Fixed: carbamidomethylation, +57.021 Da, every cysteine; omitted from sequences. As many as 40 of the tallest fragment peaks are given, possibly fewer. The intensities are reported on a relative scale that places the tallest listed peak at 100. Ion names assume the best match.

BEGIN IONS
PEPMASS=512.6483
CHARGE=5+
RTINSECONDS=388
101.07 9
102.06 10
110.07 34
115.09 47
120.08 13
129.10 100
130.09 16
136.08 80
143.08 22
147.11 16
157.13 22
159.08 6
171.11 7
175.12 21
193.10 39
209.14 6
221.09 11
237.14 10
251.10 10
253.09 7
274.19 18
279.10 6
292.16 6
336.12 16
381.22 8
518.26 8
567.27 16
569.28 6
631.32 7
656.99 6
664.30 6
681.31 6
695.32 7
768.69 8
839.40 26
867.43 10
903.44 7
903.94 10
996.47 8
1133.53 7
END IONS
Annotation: 147.11 y1+ | 381.22 y3+ | 867.43 y7+ | 996.47 y8+ | 1133.53 y9+ | 567.27 y9++ | 631.32 y10++ | 839.40 y14++ | 903.44 y15++ | 656.99 y16+++ | 695.32 y17+++ | 768.69 y19+++ | 143.08 b2+ | 129.10 y1-H2O+ | 130.09 y1-NH3+ | 115.09 a2+ | 171.11 internal LG | 193.10 internal GY-CO | 221.09 internal GY | 251.10 internal YD-CO | 279.10 internal YD | 292.16 internal YK | 336.12 internal GYD | 101.07 Q immonium | 102.06 E immonium | 110.07 H immonium | 136.08 Y immonium | 903.94 y15++ iso1
Proposed peptide: AALGYDYKGETEKHESQRDYAK - 99%
Mods: none
Chemical formula: C111H167N31O39
Monoisotopic mass: 2558.2037 Da
Mass error: +0.5 ppm
Matched intensity: 81%
Bond coverage: 12 of 21
Residues the ladder does not order: G4-Y5, G9-E12, S16-D19, Y20-A21

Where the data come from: Species of origin: Homo sapiens. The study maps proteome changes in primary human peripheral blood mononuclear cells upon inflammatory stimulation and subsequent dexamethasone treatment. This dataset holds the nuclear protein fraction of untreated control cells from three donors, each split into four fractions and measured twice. Conditions of this sample: material: peripheral blood mononuclear cells; treatment: untreated control; extract: nuclear proteins; method: Q Exactive LC-MS/MS. Digestion of the proteins employed trypsin. The fragments were produced by HCD.